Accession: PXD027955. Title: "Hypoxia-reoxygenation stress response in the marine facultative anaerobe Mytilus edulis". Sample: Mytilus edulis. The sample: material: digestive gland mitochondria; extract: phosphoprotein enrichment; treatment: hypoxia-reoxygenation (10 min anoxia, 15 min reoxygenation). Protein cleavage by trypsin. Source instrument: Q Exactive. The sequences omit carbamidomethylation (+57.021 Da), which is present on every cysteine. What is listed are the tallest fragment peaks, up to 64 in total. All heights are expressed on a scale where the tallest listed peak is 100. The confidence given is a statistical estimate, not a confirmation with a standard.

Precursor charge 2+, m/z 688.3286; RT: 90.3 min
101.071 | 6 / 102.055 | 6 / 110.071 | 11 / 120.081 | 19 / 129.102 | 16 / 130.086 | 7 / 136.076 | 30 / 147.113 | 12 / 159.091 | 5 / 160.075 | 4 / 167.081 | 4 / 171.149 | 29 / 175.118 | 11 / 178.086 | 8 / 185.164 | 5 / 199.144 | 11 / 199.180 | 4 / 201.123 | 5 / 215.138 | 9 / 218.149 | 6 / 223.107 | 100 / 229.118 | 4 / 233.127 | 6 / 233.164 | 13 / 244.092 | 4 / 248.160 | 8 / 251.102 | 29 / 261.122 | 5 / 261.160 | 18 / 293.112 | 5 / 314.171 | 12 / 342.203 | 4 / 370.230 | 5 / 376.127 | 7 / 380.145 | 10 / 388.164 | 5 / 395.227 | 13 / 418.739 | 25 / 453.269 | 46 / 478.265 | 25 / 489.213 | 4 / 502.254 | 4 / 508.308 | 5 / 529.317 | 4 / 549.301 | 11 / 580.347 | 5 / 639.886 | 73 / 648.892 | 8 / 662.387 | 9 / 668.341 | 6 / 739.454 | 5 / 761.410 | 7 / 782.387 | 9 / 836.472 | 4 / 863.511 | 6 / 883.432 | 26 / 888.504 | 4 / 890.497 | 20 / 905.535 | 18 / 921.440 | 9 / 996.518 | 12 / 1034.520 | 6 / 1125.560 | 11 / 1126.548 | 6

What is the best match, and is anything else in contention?
SYEITNCLFTK
Assignment confidence: 0.90

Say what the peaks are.
| m/z | ion |
|---|---|
| 102.055 | Imm-E |
| 120.081 | Imm-F |
| 129.102 | y1-H2O |
| 130.086 | y1-NH3 |
| 136.076 | Imm-Y |
| 147.113 | y1 |
| 223.107 | a2 |
| 248.160 | y2 |
| 251.102 | b2 |
| 376.127 | internal-TNC |
| 380.145 | b3 |
| 388.164 | internal-NCL |
| 395.227 | y3 |
| 489.213 | internal-ITNC |
| 508.308 | y4 |
| 668.341 | y5 |
| 782.387 | y6 |
| 883.432 | y7 |
| 996.518 | y8 |
| 1125.560 | y9 |

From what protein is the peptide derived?
ANKRD50 (MEDL_17266, A0A8S3R145), residues 87 to 97 (not unique: other genes encoding it, 1).

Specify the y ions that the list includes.
y1, y2, y3, y4, y5, y6, y7, y8 and y9.